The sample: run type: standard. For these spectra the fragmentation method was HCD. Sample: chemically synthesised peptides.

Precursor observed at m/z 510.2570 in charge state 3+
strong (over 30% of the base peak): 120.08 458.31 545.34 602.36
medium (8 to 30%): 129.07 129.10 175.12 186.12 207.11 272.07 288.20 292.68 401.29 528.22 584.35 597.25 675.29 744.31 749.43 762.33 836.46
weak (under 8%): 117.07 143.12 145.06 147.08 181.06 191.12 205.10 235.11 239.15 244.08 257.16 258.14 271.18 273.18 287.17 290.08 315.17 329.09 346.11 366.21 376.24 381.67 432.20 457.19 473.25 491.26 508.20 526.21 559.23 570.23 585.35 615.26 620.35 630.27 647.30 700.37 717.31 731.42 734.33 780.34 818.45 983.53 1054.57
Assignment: EC[+57.0215]GKAFSFGSGLIR
Conf.: very high
Next best: none
Chemical formula: C67H105N19O20S
Share of listed intensity explained: 81%
Backbone bonds with an ion: 12 of 13
Measured neutral mass: 1527.749 Da
Residues the ladder does not order: G3-K4
Peaks accounted for:
- 175.12: y1
- 288.20: y2
- 401.29: y3
- 458.31: y4
- 545.34: y5
- 273.18: y5(2+)
- 602.36: y6
- 749.43: y7
- 836.46: y8
- 983.53: y9
- 1054.57: y10
- 620.35: y12(2+)
- 700.37: y13(2+)
- 290.08: b2
- 780.34: b7
- 271.18: y2-NH3
- 584.35: y6-H2O
- 292.68: y6-H2O(2+)
- 731.42: y7-H2O
- 366.21: y7-H2O(2+)
- 818.45: y8-H2O
- 272.07: b2-H2O
- 329.09: b3-H2O
- 457.19: b4-H2O
- 528.22: b5-H2O
- 675.29: b6-H2O
- 762.33: b7-H2O
- 381.67: b7-H2O(2+)
- 117.07: internal GS-CO
- 145.06: internal GS
- 186.12: internal GK
- 205.10: internal FG
- 207.11: internal FS-CO
- 235.11: internal FS
- 257.16: internal GKA
- 258.14: internal SGL
- 315.17: internal GSGL
- 120.08: immonium F